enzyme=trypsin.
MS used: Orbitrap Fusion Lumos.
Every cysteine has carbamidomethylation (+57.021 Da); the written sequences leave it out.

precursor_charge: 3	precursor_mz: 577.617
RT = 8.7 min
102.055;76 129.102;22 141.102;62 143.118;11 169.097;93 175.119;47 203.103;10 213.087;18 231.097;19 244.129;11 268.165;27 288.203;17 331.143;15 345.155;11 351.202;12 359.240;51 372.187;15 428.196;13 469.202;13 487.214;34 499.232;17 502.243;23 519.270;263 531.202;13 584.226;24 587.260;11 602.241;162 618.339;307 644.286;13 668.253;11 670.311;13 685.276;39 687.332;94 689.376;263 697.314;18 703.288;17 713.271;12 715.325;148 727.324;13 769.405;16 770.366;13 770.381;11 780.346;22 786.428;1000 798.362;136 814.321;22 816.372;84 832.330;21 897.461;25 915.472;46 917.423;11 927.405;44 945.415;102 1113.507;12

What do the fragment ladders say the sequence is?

The 3+ precursor ion, m/z 577.617, has neutral mass 1729.829 Da.

For the y series, read from the C-terminus and start from water plus a proton (19.018):
y1 175.119: +156.101 = R
y2 288.203: +113.084 = L/I
y3 359.240: +71.037 = A
y4 519.270: +160.030 = C(+57.02)
y5 618.339: +99.069 = V
y6 689.376: +71.037 = A
y7 786.428: +97.052 = P
y8 915.472: +129.044 = E
The whole peptide (MH+) lies 815.36 above the last y ion, matching an open gap

Take a proton (1.007) as the start and read the b series from the N-terminus:
b ion 372.187: +371.180 = an open gap
b ion 487.214: +115.027 = D
b ion 602.241: +115.027 = D
b ion 715.325: +113.084 = L/I
b ion 816.372: +101.047 = T
b ion 945.415: +129.043 = E
b ion 1113.507: +168.092 = a gap (could be A + P, in either order)

These singly charged ions give only part of the sequence: <371.180>DDLTEPAVCALR. I and L are not distinguished.

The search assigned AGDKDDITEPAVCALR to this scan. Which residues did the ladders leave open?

Gap 371.180 -> AGDK (371.180)
Calculated mass 1729.830 Da; observed 1729.829 Da.

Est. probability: 0.99
Peaks accounted for:
| m/z | ion |
|---|---|
| 102.055 | immonium E |
| 141.102 | PA-CO internal |
| 169.097 | PA internal |
| 175.119 | y1 |
| 203.103 | TE-CO internal |
| 213.087 | TE-H2O internal |
| 231.097 | TE internal |
| 244.129 | DK internal |
| 268.165 | PAV internal |
| 288.203 | y2 |
| 331.143 | AVC internal |
| 359.240 | y3 |
| 372.187 | b4 |
| 428.196 | PAVC internal |
| 469.202 | b5-H2O |
| 487.214 | b5 |
| 499.232 | PAVCA internal |
| 502.243 | y4-NH3 |
| 519.270 | y4 |
| 584.226 | b6-H2O |
| 602.241 | b6 |
| 618.339 | y5 |
| 687.332 | a7 |
| 689.376 | y6 |
| 697.314 | b7-H2O |
| 715.325 | b7 |
| 769.405 | y7-NH3 |
| 786.428 | y7 |
| 798.362 | b8-H2O |
| 816.372 | b8 |
| 897.461 | y8-H2O |
| 915.472 | y8 |
| 917.423 | a9 |
| 927.405 | b9-H2O |
| 945.415 | b9 |
| 1113.507 | b11 |